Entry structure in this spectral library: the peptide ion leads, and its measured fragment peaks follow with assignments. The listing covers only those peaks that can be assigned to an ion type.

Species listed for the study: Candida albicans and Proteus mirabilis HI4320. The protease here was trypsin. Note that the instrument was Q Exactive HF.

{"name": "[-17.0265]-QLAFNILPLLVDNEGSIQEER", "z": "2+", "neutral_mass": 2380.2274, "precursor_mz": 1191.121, "masses": [120.081, 175.119, 183.149, 191.118, 200.139, 211.144, 219.114, 228.135, 262.118, 268.166, 296.160, 304.161, 324.228, 333.156, 375.203, 415.234, 433.204, 443.228, 529.280, 557.272, 561.264, 670.356, 818.400, 947.444, 1061.485, 1176.514, 1275.580, 1388.665, 1581.787, 1598.803, 1711.888, 1712.886], "heights": [704, 151, 98, 70, 162, 158, 78, 110, 539, 53, 160, 143, 153, 365, 56, 235, 71, 363, 67, 512, 105, 999, 205, 46, 317, 194, 173, 102, 60, 674, 115, 137], "label": ["F immonium", "y1", "int LP-CO", "int AF-CO", "int NI-CO", "int LP", "int AF", "int NI", "int FN", "a3", "b3", "y2", "int ILP", "int AFN", "int FNI", "a4", "y3", "b4", "a5", "b5", "y4", "b6", "y7", "y8", "y9", "y10", "y11", "y12", "y14-NH3", "y14", "y15", "y15 isotope"]}
Assignment confidence: 0.99

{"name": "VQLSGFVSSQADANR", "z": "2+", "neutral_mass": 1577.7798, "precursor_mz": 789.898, "masses": [120.081, 158.093, 175.119, 211.108, 228.134, 292.130, 360.199, 761.352, 848.394, 947.462, 1094.508, 1134.519, 1238.572, 1351.645], "heights": [273, 162, 530, 442, 999, 142, 549, 135, 512, 263, 170, 128, 355, 204], "label": ["F immonium", "y1-NH3", "y1", "b2-NH3", "b2", "int SGF", "y3", "y7", "y8", "y9", "y10", "y11-NH3", "y12", "y13"]}
Assignment confidence: 0.99

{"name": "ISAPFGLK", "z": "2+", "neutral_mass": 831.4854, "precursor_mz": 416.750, "masses": [120.082, 129.103, 147.113, 173.129, 183.113, 201.124, 302.149, 317.218, 464.286, 561.341, 632.377, 719.404], "heights": [390, 373, 337, 618, 374, 342, 905, 627, 271, 999, 362, 434], "label": ["F immonium", "y1-H2O", "y1", "a2", "b2-H2O", "b2", "int PFG", "y3", "y4", "y5", "y6", "y7"]}
Assignment confidence: 0.99